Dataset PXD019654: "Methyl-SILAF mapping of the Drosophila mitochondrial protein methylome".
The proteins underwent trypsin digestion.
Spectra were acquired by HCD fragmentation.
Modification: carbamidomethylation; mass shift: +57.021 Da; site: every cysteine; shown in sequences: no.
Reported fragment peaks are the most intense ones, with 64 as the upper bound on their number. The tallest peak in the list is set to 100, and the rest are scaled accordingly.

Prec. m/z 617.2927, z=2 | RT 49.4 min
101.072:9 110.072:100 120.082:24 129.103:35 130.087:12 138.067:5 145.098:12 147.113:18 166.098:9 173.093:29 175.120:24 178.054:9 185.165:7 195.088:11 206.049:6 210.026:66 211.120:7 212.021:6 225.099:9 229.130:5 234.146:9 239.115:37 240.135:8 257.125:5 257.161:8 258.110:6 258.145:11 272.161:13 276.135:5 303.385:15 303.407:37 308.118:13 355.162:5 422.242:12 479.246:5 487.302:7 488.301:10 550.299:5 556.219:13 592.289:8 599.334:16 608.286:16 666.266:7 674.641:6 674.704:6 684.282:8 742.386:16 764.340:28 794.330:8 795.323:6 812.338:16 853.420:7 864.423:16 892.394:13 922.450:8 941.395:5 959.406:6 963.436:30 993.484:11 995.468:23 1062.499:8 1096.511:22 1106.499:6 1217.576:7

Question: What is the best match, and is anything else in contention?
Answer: HTMGEQQFQK
Match confidence: 99%
Other candidates: none in contention

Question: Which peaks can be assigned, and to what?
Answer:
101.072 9 immonium Q
110.072 100 immonium H
120.082 24 immonium F
129.103 35 y1-18
130.087 12 y1-17
138.067 5 n/a
145.098 12 n/a
147.113 18 y1
166.098 9 n/a
173.093 29 n/a
175.120 24 n/a
178.054 9 n/a
185.165 7 n/a
195.088 11 n/a
206.049 6 n/a
210.026 66 n/a
211.120 7 a2
212.021 6 n/a
225.099 9 n/a
229.130 5 n/a
234.146 9 n/a
239.115 37 b2
240.135 8 n/a
257.125 5 n/a
257.161 8 y2-18
258.110 6 n/a
258.145 11 y2-17
272.161 13 n/a
276.135 5 n/a
303.385 15 n/a
303.407 37 n/a
308.118 13 n/a
355.162 5 n/a
422.242 12 y3
479.246 5 n/a
487.302 7 n/a
488.301 10 n/a
550.299 5 y4
556.219 13 b5
592.289 8 n/a
599.334 16 n/a
608.286 16 parent-18^2+
666.266 7 b6-18
674.641 6 n/a
674.704 6 n/a
684.282 8 b6
742.386 16 n/a
764.340 28 n/a
794.330 8 b7-18
795.323 6 n/a
812.338 16 b7
853.420 7 n/a
864.423 16 y7
892.394 13 n/a
922.450 8 n/a
941.395 5 b8-18
959.406 6 b8
963.436 30 n/a
993.484 11 n/a
995.468 23 y8
1062.499 8 n/a
1096.511 22 y9
1106.499 6 n/a
1217.576 7 n/a

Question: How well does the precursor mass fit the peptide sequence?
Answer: That is an error of +8.1 ppm, since the calculated m/z is 617.2877.

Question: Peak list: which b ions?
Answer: b2, b5, b6, b7 and b8.

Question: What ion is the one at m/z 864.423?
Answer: At m/z 864.423: y7, corresponding to the last 7 residues (GEQQFQK), charge 1+.